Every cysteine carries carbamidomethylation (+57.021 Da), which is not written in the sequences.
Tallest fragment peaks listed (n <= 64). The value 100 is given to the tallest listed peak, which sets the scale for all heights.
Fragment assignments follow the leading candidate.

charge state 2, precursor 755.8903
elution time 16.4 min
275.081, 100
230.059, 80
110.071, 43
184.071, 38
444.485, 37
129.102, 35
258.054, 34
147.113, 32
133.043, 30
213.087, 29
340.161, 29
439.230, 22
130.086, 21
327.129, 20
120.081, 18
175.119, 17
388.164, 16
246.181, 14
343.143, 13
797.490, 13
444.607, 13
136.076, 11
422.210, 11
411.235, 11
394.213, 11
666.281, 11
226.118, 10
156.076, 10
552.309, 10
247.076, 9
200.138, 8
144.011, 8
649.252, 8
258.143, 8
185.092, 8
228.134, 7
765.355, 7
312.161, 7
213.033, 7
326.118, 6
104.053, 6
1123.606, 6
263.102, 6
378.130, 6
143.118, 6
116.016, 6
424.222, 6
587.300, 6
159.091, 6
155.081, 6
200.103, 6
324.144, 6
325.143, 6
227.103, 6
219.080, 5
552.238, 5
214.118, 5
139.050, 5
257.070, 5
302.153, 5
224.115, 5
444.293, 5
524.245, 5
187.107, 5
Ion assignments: 147.113 = y1, 246.181 = y2, 797.490 = y8, 1123.606 = y11, 275.081 = b2, 388.164 = b3, 129.102 = y1-H2O, 130.086 = y1-NH3, 257.070 = b2-H2O, 258.054 = b2-NH3, 133.043 = a1, 226.118 = PGA internal, 327.129 = PDN internal, 340.161 = NPGA internal, 439.230 = PGANV internal, 552.238 = PDNPGA internal
Peptide: CNLPDNPGANVLVK
Est. probability: 90%
Modified residues: only the fixed ones
Formula: C64H107N19O21S
Monoisotopic mass: 1509.7610 Da
Share of listed intensity explained: 41%

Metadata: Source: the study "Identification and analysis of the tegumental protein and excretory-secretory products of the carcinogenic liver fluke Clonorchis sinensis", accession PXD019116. The study covers Rattus norvegicus and Clonorchis sinensis. Sample conditions: time: adult stage. Proteolysis was carried out with trypsin. The instrument used was LTQ Orbitrap Elite.